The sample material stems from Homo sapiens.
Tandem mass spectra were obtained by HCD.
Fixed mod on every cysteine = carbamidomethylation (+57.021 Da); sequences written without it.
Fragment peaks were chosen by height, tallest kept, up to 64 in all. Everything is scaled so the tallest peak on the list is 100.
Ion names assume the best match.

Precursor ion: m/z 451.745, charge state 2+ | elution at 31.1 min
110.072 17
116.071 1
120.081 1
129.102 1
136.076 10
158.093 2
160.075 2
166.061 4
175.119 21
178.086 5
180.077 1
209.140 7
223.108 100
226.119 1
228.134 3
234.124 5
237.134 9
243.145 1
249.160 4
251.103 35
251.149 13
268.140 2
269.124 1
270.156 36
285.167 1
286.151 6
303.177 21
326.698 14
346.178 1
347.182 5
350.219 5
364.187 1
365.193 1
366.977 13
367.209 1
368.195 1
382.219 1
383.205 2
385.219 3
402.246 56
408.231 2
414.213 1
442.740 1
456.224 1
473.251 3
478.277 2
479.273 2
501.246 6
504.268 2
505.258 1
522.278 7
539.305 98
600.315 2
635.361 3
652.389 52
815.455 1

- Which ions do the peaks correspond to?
  y1 +R at 175.119 | y2 +Q at 303.177 | y3 +V at 402.246 | y4 +H at 539.305 | y4²⁺ at 270.156 | y5 +I at 652.389 | y5²⁺ at 326.698 | y6 +Y at 815.455 | y6²⁺ at 408.231 | b2 +SY at 251.103 | b3 +I at 364.187 | b4 +H at 501.246 | b5 +V at 600.315 | y1-NH3 at 158.093 | y2-H2O at 285.167 | y2-NH3 at 286.151 | y3-NH3 at 385.219 | y4-NH3 at 522.278 | y5-NH3 at 635.361 | b3-H2O at 346.178 | a2 at 223.108 | a4 at 473.251 | prec-H2O²⁺ at 442.740 | HV-CO internal at 209.140 | VQ internal at 228.134 | HV internal at 237.134 | IH internal at 251.149 | IHV internal at 350.219 | HVQ internal at 365.193 | YIH internal at 414.213 | IHVQ internal at 478.277 | imm(H) at 110.072 | imm(Y) at 136.076

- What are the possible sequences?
  SYIHVQR
Posterior probability: 99%
Runners-up: none close

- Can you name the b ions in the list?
  b2, b3, b4 and b5.